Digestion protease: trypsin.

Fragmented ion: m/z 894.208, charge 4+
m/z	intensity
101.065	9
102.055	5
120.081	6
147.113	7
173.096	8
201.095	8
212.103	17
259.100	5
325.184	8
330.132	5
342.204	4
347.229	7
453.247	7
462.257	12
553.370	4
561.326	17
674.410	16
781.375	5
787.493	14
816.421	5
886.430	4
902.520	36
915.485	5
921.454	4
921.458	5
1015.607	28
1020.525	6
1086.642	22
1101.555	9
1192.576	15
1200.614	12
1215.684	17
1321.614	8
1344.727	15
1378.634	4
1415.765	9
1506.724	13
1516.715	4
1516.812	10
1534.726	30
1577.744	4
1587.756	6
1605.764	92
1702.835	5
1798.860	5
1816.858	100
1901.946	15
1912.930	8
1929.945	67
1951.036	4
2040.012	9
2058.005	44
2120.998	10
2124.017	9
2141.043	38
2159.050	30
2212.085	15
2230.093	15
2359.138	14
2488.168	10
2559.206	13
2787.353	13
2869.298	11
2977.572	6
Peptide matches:
1. KRYGSSAGNVGDEGGVAPNIQTAEEALDLIVDSIK (prob. 0.99)
Bond coverage: 22 of 34; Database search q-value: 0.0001; Order taken from the database: K1-N9, G11-D12, G15-V16, P18-N19, S33-I34
Annotated peaks: 102.06 = E immonium, 147.11 = y_1, 212.10 = PN internal, 330.13 = AEE internal, 342.20 = LDL internal, 347.23 = y_3, 453.25 = PNIQ internal, 462.26 = y_4, 561.33 = y_5, 674.41 = y_6, 787.49 = y_7, 902.52 = y_8, 921.45 = b_9, 1015.61 = y_9, 1020.53 = b_10, 1086.64 = y_10, 1192.58 = b_12, 1215.68 = y_11, 1321.61 = b_13, 1344.73 = y_12, 1378.63 = b_14, 1415.77 = y_13, 1506.72 = a_16, 1516.72 = b_16-H2O, 1516.81 = y_14, 1534.73 = b_16, 1587.76 = b_17-H2O, 1605.76 = b_17, 1798.86 = b_19-H2O, 1816.86 = b_19, 1901.95 = a_20, 1912.93 = b_20-NH3, 1929.95 = b_20, 1951.04 = y_18-H2O, 2058.01 = b_21, 2141.04 = b_22-H2O, 2159.05 = b_22, 2212.09 = b_23-H2O, 2230.09 = b_23, 2359.14 = b_24, 2488.17 = b_25, 2559.21 = b_26